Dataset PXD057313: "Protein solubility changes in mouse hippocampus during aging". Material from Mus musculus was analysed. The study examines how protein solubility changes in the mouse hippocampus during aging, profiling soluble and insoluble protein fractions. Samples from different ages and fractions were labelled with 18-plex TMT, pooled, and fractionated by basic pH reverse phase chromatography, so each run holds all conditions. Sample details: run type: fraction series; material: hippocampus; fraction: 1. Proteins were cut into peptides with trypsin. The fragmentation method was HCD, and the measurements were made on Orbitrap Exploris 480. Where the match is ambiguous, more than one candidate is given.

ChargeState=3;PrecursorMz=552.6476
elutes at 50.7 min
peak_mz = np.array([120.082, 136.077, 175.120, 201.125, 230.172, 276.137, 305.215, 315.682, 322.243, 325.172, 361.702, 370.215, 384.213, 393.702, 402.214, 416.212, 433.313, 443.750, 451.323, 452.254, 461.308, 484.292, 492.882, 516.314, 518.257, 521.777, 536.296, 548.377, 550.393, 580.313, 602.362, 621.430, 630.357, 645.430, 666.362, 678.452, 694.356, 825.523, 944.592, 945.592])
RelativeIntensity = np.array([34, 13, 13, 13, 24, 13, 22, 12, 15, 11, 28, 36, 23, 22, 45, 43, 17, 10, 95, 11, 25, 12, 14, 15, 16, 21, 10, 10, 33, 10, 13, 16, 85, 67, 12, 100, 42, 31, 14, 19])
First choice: [TMTpro]-M[Oxidation]QNHFGAVK[TMTpro]
Reliability: 0.99
Close rivals: nothing close
Mods: a TMTpro tag on the N-terminus, oxidation on M1 and a TMTpro tag on K9; Elemental formula: C61[13C]14H120N16[15N]4O19S; Theoretical neutral mass: 1654.9110 Da; Mass error: +6.0 ppm; Explained intensity: 56%; Backbone bonds with an ion: 8 of 8; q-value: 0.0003; Organism: Mus musculus; Measured neutral mass: 1654.921 Da
What each peak is: y1 (451.323) | y2 (550.393) | y3 (621.430) | y4 (678.452) | y5 (825.523) | b1 (452.254) | b2 (580.313) | b3 (694.356) | b4²⁺ (416.212) | b6²⁺ (518.257) | y1-H2O (433.313) | b2-CH4SO (516.314) | b3-CH4SO (630.357) | a3 (666.362) | int FGA (276.137) | imm. F (120.082) | tag ion (305.215)